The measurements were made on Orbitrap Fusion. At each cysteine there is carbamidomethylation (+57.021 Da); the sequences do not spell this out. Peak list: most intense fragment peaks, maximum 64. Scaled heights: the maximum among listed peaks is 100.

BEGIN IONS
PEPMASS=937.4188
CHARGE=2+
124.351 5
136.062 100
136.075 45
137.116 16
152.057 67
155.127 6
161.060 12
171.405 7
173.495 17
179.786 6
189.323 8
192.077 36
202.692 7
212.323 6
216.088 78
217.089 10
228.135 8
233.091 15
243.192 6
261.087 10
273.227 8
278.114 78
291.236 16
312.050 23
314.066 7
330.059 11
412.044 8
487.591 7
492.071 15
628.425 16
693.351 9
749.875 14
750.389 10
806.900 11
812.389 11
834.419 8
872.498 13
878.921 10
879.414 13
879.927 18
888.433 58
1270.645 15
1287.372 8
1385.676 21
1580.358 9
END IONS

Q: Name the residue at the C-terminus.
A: Lysine, symbol K.

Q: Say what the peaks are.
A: 155.127: y1, 291.236: y2, 628.425: y5, 872.498: y7, 278.114: b2, 137.116: y1-H2O, 273.227: y2-H2O, 1270.645: y11-H3PO4, 1385.676: y12-H3PO4, 693.351: y12-H3PO4^2+, 749.875: y13-H3PO4^2+, 806.900: y14-H3PO4^2+, 261.087: b2-NH3, 888.433: parent-H3PO4^2+, 136.075: Imm-Y, 750.389: y13-H3PO4^2+ iso1

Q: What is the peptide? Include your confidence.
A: YNLDAS[Phospho]EEEDSNK[Label:13C(6)15N(2)]K[Label:13C(6)15N(2)]K[Label:13C(6)15N(2)]
Estimated probability: 99%
Close rivals: none in contention

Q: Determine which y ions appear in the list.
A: y1, y2, y5 and y7.

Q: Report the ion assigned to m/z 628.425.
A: m/z 628.425 = y5; the last 5 residues (SNKKK), charge 1+.